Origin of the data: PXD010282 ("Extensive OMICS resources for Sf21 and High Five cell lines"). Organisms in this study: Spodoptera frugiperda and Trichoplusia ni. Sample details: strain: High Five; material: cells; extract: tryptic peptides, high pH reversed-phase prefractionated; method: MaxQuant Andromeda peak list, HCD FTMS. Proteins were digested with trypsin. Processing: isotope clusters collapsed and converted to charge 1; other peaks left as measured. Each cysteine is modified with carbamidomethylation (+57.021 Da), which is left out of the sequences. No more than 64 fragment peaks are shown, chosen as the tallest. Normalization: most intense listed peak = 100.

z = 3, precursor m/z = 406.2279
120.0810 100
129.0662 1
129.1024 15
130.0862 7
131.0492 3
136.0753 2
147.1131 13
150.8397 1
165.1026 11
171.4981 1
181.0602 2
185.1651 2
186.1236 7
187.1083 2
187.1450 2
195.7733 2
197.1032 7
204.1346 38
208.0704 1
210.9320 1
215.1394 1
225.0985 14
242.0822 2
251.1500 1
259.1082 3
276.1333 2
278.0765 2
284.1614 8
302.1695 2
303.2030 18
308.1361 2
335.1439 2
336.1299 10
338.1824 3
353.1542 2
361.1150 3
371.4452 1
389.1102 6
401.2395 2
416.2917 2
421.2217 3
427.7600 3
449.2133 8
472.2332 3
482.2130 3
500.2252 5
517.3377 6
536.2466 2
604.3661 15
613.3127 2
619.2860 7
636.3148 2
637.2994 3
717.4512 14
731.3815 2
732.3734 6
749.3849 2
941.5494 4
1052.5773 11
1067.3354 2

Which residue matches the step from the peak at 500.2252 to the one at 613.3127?
The two peaks differ by 113.0875; this matches leucine or isoleucine (L/I), residue mass 113.0841.

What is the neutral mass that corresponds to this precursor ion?
1215.662 Da, the result of (m/z minus 1.00728) times 3.

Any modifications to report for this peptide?
No, none.

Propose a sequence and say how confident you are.
FQSHLSTLVGK
P(correct): 99%

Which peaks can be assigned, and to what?
- immonium F, 120.0810
- y(1)-H2O, 129.1024
- y(1)-NH3, 130.0862
- y(1), 147.1131
- y(2)-H2O, 186.1236
- y(2)-NH3, 187.1083
- int TL-CO, 187.1450
- int SH-CO, 197.1032
- y(2), 204.1346
- int TL, 215.1394
- int SH, 225.0985
- int HL, 251.1500
- b(2)-NH3, 259.1082
- b(2), 276.1333
- int LST-H2O, 284.1614
- int LST, 302.1695
- y(3), 303.2030
- int SHL, 338.1824
- int STLV, 401.2395
- y(4), 416.2917
- y(8)++, 427.7600
- a(4), 472.2332
- b(4)-H2O, 482.2130
- b(4), 500.2252
- y(5), 517.3377
- y(6), 604.3661
- b(5), 613.3127
- y(7), 717.4512
- y(9), 941.5494
- y(10)-NH3, 1052.5773